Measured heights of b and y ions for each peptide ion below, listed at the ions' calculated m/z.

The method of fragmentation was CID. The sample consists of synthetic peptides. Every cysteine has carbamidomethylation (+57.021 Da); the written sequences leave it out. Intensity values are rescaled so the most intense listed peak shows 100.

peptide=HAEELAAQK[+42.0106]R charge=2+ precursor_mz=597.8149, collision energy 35
    175.1190 / 1 <y1>
    209.1033 / 36 <b2>
    338.1459 / 6 <b3>
    345.2245 / 6 <y2>
    467.1885 / 18 <b4>
    473.2831 / 15 <y3>
    510.7591 / 2 <b9++>
    529.2855 / 1 <y9++>
    544.3202 / 37 <y4>
    580.2725 / 36 <b5>
    615.3573 / 51 <y5>
    651.3097 / 21 <b6>
    722.3468 / 10 <b7>
    728.4413 / 34 <y6>
    850.4053 / 6 <b8>
    857.4839 / 42 <y7>
    986.5266 / 100 <y8>
    1020.5109 / 6 <b9>
    1057.5636 / 38 <y9>

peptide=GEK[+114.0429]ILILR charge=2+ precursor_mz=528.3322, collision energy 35
    175.1190 / 11 <y1>
    187.0713 / 2 <b2>
    288.2030 / 43 <y2>
    328.1923 / 2 <b5++>
    401.2871 / 51 <y3>
    429.2092 / 52 <b3>
    435.3002 / 100 <y6++>
    499.8215 / 22 <y7++>
    514.3712 / 63 <y4>
    542.2933 / 26 <b4>
    627.4552 / 72 <y5>
    655.3774 / 31 <b5>
    768.4614 / 25 <b6>
    869.5931 / 9 <y6>
    881.5455 / 18 <b7>

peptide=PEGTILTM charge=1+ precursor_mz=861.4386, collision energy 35
    284.1241 / 23 <b3>
    364.1901 / 2 <y3>
    385.1718 / 24 <b4>
    498.2558 / 45 <b5>
    611.3399 / 100 <b6>
    635.3433 / 3 <y6>
    712.3876 / 49 <b7>
    764.3859 / 3 <y7>

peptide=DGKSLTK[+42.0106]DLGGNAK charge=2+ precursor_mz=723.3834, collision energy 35
    218.1499 / 1 <y2>
    301.1506 / 6 <b3>
    332.1928 / 2 <y3>
    388.1827 / 8 <b4>
    389.2143 / 6 <y4>
    446.2358 / 20 <y5>
    473.2536 / 2 <y9++>
    501.2667 / 16 <b5>
    559.3198 / 50 <y6>
    602.3144 / 9 <b6>
    637.3591 / 21 <y12++>
    650.3306 / 6 <b13++>
    665.8699 / 100 <y13++>
    674.3468 / 29 <y7>
    772.4199 / 14 <b7>
    844.4523 / 28 <y8>
    887.4469 / 34 <b8>
    945.5000 / 61 <y9>
    1000.5309 / 12 <b9>
    1057.5524 / 6 <b10>
    1058.5841 / 34 <y10>
    1114.5739 / 3 <b11>
    1145.6161 / 76 <y11>
    1228.6168 / 5 <b12>
    1299.6539 / 9 <b13>

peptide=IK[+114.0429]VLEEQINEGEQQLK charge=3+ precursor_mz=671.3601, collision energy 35
    228.1525 / 1 <b3++>
    258.6606 / 3 <y4++>
    260.1969 / 9 <y2>
    356.2292 / 9 <b2>
    388.2554 / 13 <y3>
    413.7371 / 9 <b6++>
    416.2140 / 3 <y7++>
    455.2976 / 23 <b3>
    473.2354 / 27 <y8++>
    477.7664 / 36 <b7++>
    516.3140 / 28 <y4>
    529.7775 / 22 <y9++>
    534.3084 / 61 <b8++>
    568.3817 / 16 <b4>
    591.3299 / 31 <b9++>
    593.8068 / 11 <y10++>
    645.3566 / 16 <y5>
    655.8512 / 72 <b10++>
    658.3281 / 5 <y11++>
    684.3619 / 10 <b11++>
    697.4243 / 25 <b5>
    702.3781 / 100 <y6>
    722.8494 / 9 <y12++>
    748.8832 / 25 <b12++>
    779.3914 / 7 <y13++>
    812.9125 / 16 <b13++>
    826.4669 / 15 <b6>
    828.9256 / 7 <y14++>
    831.4207 / 37 <y7>
    876.9418 / 19 <b14++>
    933.4838 / 45 <b15++>
    945.4636 / 84 <y8>
    949.9945 / 1 <y15++>
    954.5255 / 61 <b7>
    1058.5476 / 11 <y9>
    1067.6095 / 27 <b8>
    1181.6525 / 3 <b9>

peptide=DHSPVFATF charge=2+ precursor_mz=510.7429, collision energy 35
    166.0863 / 25 <y1>
    267.1339 / 28 <y2>
    268.6268 / 3 <b5++>
    338.1711 / 5 <y3>
    340.1252 / 2 <b3>
    377.6796 / 7 <b7++>
    428.2034 / 100 <b8++>
    437.1779 / 1 <b4>
    453.2294 / 2 <y8++>
    485.2395 / 11 <y4>
    536.2463 / 14 <b5>
    683.3148 / 12 <b6>
    754.3519 / 41 <b7>
    855.3995 / 55 <b8>

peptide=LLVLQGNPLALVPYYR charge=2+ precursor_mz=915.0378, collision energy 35
    567.3865 / 2 <b5>
    598.2984 / 100 <y4>
    697.3668 / 21 <y5>
    738.4509 / 3 <b7>
    752.4196 / 5 <y13++>
    801.9537 / 1 <y14++>
    810.4509 / 10 <y6>
    881.4880 / 6 <y7>
    948.5877 / 2 <b9>
    1019.6248 / 6 <b10>
    1091.6248 / 16 <y9>
    1132.7089 / 14 <b11>
    1205.6677 / 3 <y10>
    1231.7772 / 57 <b12>
    1262.6892 / 9 <y11>
    1390.7478 / 3 <y12>
    1491.8933 / 1 <b14>

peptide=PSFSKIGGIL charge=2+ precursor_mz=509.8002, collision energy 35
    185.0921 / 26 <b2>
    245.1860 / 20 <y2>
    332.1605 / 17 <b3>
    344.2236 / 23 <y7++>
    359.2289 / 7 <y4>
    387.7109 / 14 <b8++>
    417.7578 / 6 <y8++>
    419.1925 / 13 <b4>
    444.2529 / 88 <b9++>
    461.2738 / 6 <y9++>
    472.3130 / 25 <y5>
    547.2875 / 13 <b5>
    600.4079 / 16 <y6>
    660.3715 / 17 <b6>
    687.4399 / 51 <y7>
    717.3930 / 3 <b7>
    774.4145 / 17 <b8>
    834.5084 / 100 <y8>
    887.4985 / 25 <b9>
    921.5404 / 41 <y9>